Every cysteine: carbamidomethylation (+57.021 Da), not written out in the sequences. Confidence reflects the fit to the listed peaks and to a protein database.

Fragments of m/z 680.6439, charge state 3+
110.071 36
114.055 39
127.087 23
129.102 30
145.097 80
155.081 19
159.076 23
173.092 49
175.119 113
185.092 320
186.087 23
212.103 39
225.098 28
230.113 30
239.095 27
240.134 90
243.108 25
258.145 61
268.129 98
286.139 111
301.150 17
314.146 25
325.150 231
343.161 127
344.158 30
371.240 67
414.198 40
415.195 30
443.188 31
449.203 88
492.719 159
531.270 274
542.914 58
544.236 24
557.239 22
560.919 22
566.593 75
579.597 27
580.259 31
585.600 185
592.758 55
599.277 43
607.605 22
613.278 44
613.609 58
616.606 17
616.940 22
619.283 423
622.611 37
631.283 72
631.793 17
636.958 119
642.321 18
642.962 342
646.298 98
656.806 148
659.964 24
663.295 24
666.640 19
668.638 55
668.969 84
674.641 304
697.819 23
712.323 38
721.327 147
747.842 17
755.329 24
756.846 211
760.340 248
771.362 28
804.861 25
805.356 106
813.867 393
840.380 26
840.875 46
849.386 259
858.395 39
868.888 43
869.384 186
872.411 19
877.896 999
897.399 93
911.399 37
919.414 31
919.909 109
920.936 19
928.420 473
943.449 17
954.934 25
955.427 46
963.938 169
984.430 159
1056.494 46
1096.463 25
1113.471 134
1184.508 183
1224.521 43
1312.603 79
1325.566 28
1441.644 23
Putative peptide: (ac)-AATGANAEKAESHNDCPVR
Match confidence: 99%
Mass error: -1.4 ppm
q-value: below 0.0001
Source protein: Uridine phosphorylase 1 (UPP1, Q16831)
Protein positions: 2-20
Protein's organism: Homo sapiens
Precursor neutral mass: 2038.910 Da
Peak identities: 175.119 (y1); 371.240 (y3); 531.270 (y4); 646.298 (y5); 760.340 (y6); 897.399 (y7); 449.203 (y7^2+); 984.430 (y8); 492.719 (y8^2+); 1113.471 (y9); 557.239 (y9^2+); 1184.508 (y10); 592.758 (y10^2+); 1312.603 (y11); 656.806 (y11^2+); 1441.644 (y12); 721.327 (y12^2+); 756.846 (y13^2+); 813.867 (y14^2+); 849.386 (y15^2+); 877.896 (y16^2+); 585.600 (y16^3+); 928.420 (y17^2+); 619.283 (y17^3+); 963.938 (y18^2+); 642.962 (y18^3+); 114.055 (b1); 185.092 (b2); 286.139 (b3); 343.161 (b4); 414.198 (b5); 599.277 (b7); 1056.494 (b11); 697.819 (b14^2+); 755.329 (b15^2+); 712.323 (y12-18^2+); 747.842 (y13-18^2+); 804.861 (y14-18^2+); 805.356 (y14-17^2+); 840.380 (y15-18^2+); 840.875 (y15-17^2+); 868.888 (y16-18^2+); 869.384 (y16-17^2+); 919.414 (y17-18^2+); 919.909 (y17-17^2+); 954.934 (y18-18^2+); 955.427 (y18-17^2+); 268.129 (b3-18); 325.150 (b4-18); 631.793 (b13-18^2+); 258.145 (a3); 674.641 (precursor-18^3+); 145.097 (AT-28 internal); 155.081 (AT-18 internal); 159.076 (TG internal); 173.092 (AT internal); 186.087 (AN internal); 212.103 (ATG-18 internal); 225.098 (SH internal); 230.113 (ATG internal); 243.108 (GAN internal); 301.150 (ATGA internal); 314.146 (GANA internal); 344.158 (TGAN internal); 110.071 (imm H)

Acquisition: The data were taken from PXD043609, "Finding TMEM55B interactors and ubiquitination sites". Biological source: Homo sapiens. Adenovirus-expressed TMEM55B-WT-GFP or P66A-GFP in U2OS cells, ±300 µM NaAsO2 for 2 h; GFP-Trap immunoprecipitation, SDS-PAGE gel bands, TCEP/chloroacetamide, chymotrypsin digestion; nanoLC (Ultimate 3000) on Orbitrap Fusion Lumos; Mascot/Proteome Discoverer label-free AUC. Recorded for this sample: strain: U2OS; material: cells; genotype: overexpression of TMEM55B-GFP; extract: GFP immunoprecipitation, gel bands. Setup: Orbitrap Fusion Lumos, HCD.